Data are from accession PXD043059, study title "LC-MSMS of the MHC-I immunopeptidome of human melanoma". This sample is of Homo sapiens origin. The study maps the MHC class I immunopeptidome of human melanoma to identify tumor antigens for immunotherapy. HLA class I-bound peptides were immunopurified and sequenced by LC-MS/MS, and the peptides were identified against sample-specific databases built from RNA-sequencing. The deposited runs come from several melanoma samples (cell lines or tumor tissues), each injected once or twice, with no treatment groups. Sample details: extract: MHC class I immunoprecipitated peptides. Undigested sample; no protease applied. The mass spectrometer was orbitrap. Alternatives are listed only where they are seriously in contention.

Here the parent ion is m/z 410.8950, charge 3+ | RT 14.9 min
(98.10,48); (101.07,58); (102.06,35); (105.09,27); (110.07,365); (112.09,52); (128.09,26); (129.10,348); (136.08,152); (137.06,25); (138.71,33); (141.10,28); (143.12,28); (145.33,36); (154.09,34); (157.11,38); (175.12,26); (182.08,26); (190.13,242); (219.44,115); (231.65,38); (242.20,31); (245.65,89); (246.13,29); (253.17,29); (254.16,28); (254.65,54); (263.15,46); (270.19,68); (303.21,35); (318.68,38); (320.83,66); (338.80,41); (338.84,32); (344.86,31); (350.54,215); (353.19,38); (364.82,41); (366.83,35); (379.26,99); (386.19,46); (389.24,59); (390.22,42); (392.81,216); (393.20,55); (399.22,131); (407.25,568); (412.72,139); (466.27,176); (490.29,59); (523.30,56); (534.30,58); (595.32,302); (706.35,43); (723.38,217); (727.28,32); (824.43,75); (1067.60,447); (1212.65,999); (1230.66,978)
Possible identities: {"RIHTQEKRY": 0.99}
Mods: none
Chemical formula: C53H87N19O15
Theoretical neutral mass: 1229.6629 Da
Backbone bonds with an ion: 6 of 8
Source protein: Zinc finger protein 302 (ZNF302, Q9NR11)
Residues: 384-392
Organism: Homo sapiens
Measured neutral mass: 1229.663 Da
Ion assignments: [(101.07, "immonium Q"), (102.06, "immonium E"), (110.07, "immonium H"), (112.09, "immonium R-NH3"), (136.08, "immonium Y"), (182.08, "y(1)"), (242.20, "a(2)"), (245.65, "b(4)-H2O^2+"), (253.17, "b(2)-NH3"), (254.65, "b(4)^2+"), (270.19, "b(2)"), (318.68, "b(5)^2+"), (353.19, "y(5)-H2O^2+"), (379.26, "a(3)"), (389.24, "b(3)-H2O"), (390.22, "b(3)-NH3"), (407.25, "b(3)"), (412.72, "y(6)^2+"), (466.27, "y(3)"), (490.29, "b(4)-H2O"), (595.32, "y(4)"), (706.35, "y(5)-NH3"), (723.38, "y(5)"), (824.43, "y(6)"), (1230.66, "parent")]